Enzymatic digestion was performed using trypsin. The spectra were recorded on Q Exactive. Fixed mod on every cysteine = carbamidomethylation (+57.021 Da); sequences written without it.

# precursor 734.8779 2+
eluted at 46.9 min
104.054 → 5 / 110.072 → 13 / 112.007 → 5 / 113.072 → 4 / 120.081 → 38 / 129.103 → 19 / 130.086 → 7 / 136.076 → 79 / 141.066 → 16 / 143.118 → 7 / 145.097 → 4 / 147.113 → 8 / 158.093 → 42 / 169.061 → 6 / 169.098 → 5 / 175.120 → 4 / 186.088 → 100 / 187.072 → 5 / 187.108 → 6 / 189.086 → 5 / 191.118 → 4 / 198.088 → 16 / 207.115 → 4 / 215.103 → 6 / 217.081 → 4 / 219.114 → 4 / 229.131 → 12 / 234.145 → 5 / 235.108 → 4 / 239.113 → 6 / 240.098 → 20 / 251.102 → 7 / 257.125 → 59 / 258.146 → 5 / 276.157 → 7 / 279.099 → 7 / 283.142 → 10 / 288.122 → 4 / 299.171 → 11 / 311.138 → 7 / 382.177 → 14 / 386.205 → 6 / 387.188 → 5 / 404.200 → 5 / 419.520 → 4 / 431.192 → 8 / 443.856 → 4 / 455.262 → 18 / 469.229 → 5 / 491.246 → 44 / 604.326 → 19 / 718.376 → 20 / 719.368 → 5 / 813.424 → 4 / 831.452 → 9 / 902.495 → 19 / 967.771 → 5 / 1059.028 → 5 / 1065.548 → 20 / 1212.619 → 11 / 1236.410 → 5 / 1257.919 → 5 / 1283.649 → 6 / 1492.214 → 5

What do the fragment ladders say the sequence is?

Precursor m/z 734.8779, charge 2+, neutral mass 1467.741 Da.

With water plus a proton (19.018) as the starting point, the y ladder from the C-terminus reads:
y1 147.113: +128.095 = K
y2 276.157: +129.044 = E
y4 491.246: +215.089 = a gap, perhaps N + T, or Q + S
y5 604.326: +113.080 = L/I
y6 718.376: +114.050 = N
y7 831.452: +113.076 = L/I
y8 902.495: +71.043 = A
y10 1212.619: +310.124 = a gap, perhaps F + Y
y11 1283.649: +71.030 = A
How far from the last y ion to MH+? 185.10 = a gap, perhaps A + N, or G + K, or G + Q

The b ladder begins at 1.007 (a proton) and is read from the N-terminus:
b2 186.088: +185.081 = a gap, perhaps A + N, or G + Q
b3 257.125: +71.037 = A
b4 404.200: +147.075 = F
b? 1065.548: +661.348 = a gap of unknown composition
Final b -> MH+ less water: 385.19 = a gap of unknown composition

Between the cleavages of b 404.200 and y 902.495, by the precursor mass: 163.06 = Y
Between the cleavages of b 1065.548 and y 491.246, by the precursor mass: 87.04 = S
Between the cleavages of b 1065.548 and y 276.157, by the precursor mass: 128.05 = Q

Putting the steps together: <185.081>AFYALNLSQEK. This is not a full sequence. L stands for leucine or isoleucine, which have the same mass.

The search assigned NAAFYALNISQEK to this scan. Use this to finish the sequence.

NA weighs 185.080, for the gap of 185.081.
Calculated mass 1467.736 Da; observed 1467.741 Da.

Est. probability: 99%
Ions assigned:
- 147.113: y1
- 276.157: y2
- 491.246: y4
- 604.326: y5
- 718.376: y6
- 831.452: y7
- 902.495: y8
- 1212.619: y10
- 1283.649: y11
- 186.088: b2
- 257.125: b3
- 404.200: b4
- 1065.548: b10
- 129.103: y1-H2O
- 130.086: y1-NH3
- 258.146: y2-H2O
- 386.205: y3-H2O
- 387.188: y3-NH3
- 169.061: b2-NH3
- 239.113: b3-H2O
- 240.098: b3-NH3
- 158.093: a2
- 229.131: a3
- 191.118: int(AF-CO)
- 207.115: int(YA-CO)
- 219.114: int(AF)
- 235.108: int(YA)
- 283.142: int(FY-CO)
- 299.171: int(ALN)
- 311.138: int(FY)
- 382.177: int(AFY)
- 120.081: imm F
- 136.076: imm Y